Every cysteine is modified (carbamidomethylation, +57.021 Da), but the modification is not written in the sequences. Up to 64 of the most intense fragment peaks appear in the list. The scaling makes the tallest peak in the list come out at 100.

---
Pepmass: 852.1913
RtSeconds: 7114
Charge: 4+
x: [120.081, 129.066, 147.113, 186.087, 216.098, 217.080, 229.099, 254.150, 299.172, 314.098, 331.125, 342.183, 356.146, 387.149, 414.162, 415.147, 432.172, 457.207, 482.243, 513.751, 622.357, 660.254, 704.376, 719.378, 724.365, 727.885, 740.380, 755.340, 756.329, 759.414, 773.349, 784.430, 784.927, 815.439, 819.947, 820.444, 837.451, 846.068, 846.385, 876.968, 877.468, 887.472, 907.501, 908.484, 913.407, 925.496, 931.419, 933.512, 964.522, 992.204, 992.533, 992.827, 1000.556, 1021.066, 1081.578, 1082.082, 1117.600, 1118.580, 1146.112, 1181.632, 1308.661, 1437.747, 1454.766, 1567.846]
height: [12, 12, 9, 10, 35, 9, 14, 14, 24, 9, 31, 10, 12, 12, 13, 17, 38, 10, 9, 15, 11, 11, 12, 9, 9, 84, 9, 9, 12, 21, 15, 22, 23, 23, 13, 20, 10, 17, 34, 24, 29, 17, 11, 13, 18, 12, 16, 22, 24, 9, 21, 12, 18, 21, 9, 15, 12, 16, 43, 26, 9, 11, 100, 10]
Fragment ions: 147.113 [y1 +K], 622.357 [y5], 759.414 [y6 +H], 887.472 [y7 +Q], 1000.556 [y8 +I], 1454.766 [y12], 727.885 [y12 2+], 1567.846 [y13 +L], 784.430 [y13 2+], 819.947 [y14 2+ +A], 876.968 [y15 2+ +N], 933.512 [y16 2+ +L], 1082.082 [y19 2+ +N[-17.0265]SL], 1117.600 [y20 2+ +A], 1146.112 [y21 2+ +G], 1181.632 [y22 2+ +A], 992.204 [y28 3+], 216.098 [b2 +TN], 331.125 [b3 +D], 432.172 [b4 +T], 773.349 [b7 +PMI], 931.419 [b9 +GT], 1437.747 [y12-NH3], 719.378 [y12-NH3 2+], 314.098 [b3-NH3], 414.162 [b4-H2O], 415.147 [b4-NH3], 755.340 [b7-H2O], 756.329 [b7-NH3], 913.407 [b9-H2O], 129.066 [internal-AG], 186.087 [internal-NA], 229.099 [internal-PM], 299.172 [internal-LNA], 342.183 [internal-PMI], 356.146 [internal-PEE], 120.081 [Imm-F], 784.927 [y13 2+ isotope], 820.444 [y14 2+ isotope], 877.468 [y15 2+ isotope], 992.533 [y28 3+ isotope]
Suggested sequence: TNDTPMIGTLAGAN[-17.0265]SLLNALPEEVIQHTFNLK
Confidence: 0.70

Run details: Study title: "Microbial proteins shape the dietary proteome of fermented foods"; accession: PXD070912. Recorded for this sample: material: tempeh; extract: SDS lysate, S-Trap tryptic peptides. The peptides come from proteins digested with trypsin. Which instrument and fragmentation? Orbitrap Exploris 480 and HCD.